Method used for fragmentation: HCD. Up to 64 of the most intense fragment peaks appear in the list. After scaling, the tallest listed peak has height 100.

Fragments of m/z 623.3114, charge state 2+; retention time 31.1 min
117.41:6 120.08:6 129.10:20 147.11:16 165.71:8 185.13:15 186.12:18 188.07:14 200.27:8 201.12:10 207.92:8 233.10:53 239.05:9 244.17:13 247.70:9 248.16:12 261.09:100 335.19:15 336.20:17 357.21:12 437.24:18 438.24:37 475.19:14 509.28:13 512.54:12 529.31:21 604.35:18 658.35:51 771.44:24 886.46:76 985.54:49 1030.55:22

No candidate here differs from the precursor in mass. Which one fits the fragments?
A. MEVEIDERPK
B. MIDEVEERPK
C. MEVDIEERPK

Answer: C

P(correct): 0.99
Peak assignments: {"129.10": "y1-H2O", "147.11": "y1", "233.10": "a2", "244.17": "y2", "261.09": "b2", "529.31": "y4", "658.35": "y5", "771.44": "y6", "886.46": "y7", "985.54": "y8"}